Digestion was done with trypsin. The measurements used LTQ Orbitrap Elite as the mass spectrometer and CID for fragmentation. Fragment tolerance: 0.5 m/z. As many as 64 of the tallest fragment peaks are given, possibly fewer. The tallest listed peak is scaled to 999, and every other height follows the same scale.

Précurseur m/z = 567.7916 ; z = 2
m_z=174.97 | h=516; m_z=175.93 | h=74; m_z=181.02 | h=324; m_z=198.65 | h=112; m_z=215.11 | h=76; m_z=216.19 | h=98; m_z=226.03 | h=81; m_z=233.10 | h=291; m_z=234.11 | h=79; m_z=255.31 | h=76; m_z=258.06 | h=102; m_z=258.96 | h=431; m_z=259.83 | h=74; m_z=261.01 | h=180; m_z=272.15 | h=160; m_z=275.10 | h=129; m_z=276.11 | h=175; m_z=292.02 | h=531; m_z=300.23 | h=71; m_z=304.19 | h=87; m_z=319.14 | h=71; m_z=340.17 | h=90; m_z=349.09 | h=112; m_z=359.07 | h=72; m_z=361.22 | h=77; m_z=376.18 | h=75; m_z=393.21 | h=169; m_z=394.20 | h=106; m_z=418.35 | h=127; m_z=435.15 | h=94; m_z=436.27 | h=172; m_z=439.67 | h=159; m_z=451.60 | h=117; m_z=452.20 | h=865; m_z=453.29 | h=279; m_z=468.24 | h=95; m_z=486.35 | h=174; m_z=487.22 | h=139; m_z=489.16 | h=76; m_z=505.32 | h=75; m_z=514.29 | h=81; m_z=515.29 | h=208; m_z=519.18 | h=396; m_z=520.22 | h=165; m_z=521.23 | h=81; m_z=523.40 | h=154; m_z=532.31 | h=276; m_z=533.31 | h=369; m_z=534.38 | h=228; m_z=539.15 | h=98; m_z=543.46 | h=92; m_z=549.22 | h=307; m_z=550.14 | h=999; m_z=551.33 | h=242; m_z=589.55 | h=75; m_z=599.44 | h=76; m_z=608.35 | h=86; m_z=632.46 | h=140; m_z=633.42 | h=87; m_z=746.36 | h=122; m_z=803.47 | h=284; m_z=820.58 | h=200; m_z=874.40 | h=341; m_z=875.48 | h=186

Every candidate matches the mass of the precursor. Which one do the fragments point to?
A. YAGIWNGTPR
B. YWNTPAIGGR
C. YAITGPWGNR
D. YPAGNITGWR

Choice D (YPAGNITGWR). Matching b and y ions: 4 for A, 3 for B, 4 for C and 10 for D.

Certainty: firm, 99%
Fragment matches: 174.97: y1; 233.10: a2; 261.01: b2; 304.19: a3; 486.35: y9++; 519.18: y4; 520.22: y4 isotope; 746.36: y6; 803.47: y7; 874.40: y8; 875.48: y8 isotope